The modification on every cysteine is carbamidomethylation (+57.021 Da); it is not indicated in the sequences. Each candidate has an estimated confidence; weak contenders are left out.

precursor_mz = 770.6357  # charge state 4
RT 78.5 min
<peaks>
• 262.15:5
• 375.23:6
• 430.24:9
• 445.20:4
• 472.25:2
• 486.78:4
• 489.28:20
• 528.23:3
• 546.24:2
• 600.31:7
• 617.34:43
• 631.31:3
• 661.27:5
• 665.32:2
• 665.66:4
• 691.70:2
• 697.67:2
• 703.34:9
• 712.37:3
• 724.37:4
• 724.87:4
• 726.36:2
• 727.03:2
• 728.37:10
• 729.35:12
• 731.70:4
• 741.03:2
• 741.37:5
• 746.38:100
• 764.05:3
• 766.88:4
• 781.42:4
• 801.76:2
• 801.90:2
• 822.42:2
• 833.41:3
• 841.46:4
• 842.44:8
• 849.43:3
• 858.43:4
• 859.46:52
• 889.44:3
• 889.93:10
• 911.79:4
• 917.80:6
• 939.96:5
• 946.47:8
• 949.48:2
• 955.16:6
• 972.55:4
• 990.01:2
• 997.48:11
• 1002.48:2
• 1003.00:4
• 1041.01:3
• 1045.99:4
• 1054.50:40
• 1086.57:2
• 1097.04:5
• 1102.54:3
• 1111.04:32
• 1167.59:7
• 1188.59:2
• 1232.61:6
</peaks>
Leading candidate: TELSDDPVIHSHLGTLYDNLLEQNLSR [firm]
Formula: C133H211N37O47; Precursor error: -3.9 ppm; Share of listed intensity explained: 80%; Bonds covered: 13 of 26; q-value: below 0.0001; Neutral mass: 3078.514 Da
Marked peaks: 262.15 = y2; 375.23 = y3; 430.24 = y7(2+); 445.20 = ELSD internal; 472.25 = y4-17; 486.78 = y8(2+); 489.28 = y4; 528.23 = b5-18; 546.24 = b5; 600.31 = y5-17; 617.34 = y5; 661.27 = b6; 665.32 = b18(3+); 665.66 = b18(3+) isotope; 703.34 = b19(3+); 728.37 = y6-18; 729.35 = y6-17; 741.03 = b20(3+); 741.37 = b20(3+) isotope; 746.38 = y6; 801.90 = b15(2+); 841.46 = y7-18; 842.44 = y7-17; 849.43 = b16-18(2+); 858.43 = b16(2+); 859.46 = y7; 939.96 = b17(2+); 972.55 = y8; 997.48 = b18(2+); 1045.99 = b19-17(2+); 1054.50 = b19(2+); 1086.57 = y9; 1102.54 = b20-17(2+); 1111.04 = b20(2+); 1167.59 = b21(2+)

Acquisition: In terms of species, the sample is from Adineta vaga. Sample details: material: whole animal soluble protein extract. Digest: trypsin. The instrument was timsTOF Pro.